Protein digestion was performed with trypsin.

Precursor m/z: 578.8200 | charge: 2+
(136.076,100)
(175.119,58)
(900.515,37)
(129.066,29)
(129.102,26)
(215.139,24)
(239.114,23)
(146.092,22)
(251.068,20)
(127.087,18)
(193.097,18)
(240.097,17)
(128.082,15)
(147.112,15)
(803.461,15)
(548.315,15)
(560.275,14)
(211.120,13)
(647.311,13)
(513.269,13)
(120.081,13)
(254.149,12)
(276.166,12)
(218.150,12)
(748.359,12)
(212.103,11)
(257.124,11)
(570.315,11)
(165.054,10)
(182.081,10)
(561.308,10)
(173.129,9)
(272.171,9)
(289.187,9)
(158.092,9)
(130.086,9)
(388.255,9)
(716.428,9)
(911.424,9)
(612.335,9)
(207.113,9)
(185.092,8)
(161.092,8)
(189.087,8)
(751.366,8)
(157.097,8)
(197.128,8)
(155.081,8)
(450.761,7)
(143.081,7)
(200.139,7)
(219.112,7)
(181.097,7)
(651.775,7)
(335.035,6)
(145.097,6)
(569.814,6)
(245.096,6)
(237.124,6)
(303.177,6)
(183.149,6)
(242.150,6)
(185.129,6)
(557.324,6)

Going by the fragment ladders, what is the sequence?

Since the precursor at m/z 578.8200 has charge 2+, its neutral mass is 1155.625 Da.

y series (read from the C-terminus; start 19.018, water plus a proton):
y1 147.112: +128.094 = K
y2 218.150: +71.038 = A
y3 289.187: +71.037 = A
y4 388.255: +99.068 = V
y ion 716.428: +328.173 = a stretch of undetermined residues
y ion 803.461: +87.033 = S
y ion 900.515: +97.054 = P
MH+ exceeds the last y ion by 256.12, corresponding to possibly Q + Q

Putting the steps together: <256.12>PS<328.173>VAAK. This is not a full sequence.

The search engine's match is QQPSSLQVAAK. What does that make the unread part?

- QQ: calculated 256.117, observed 256.12
- SLQ: calculated 328.175, observed 328.173
The whole peptide comes to 1155.625 Da, against 1155.625 measured.

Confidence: 0.99
Fragment annotation: 147.112 = y1 +K | 218.150 = y2 +A | 289.187 = y3 +A | 388.255 = y4 +V | 716.428 = y7 +SLQ | 803.461 = y8 +S | 900.515 = y9 +P | 450.761 = y9^2+ | 257.124 = b2 +QQ | 129.102 = y1-H2O | 130.086 = y1-NH3 | 200.139 = y2-H2O | 239.114 = b2-H2O | 240.097 = b2-NH3 | 751.366 = b7-H2O | 569.814 = precursor-H2O^2+ | 242.150 = internal VAA | 513.269 = internal PSSLQ | 612.335 = internal PSSLQV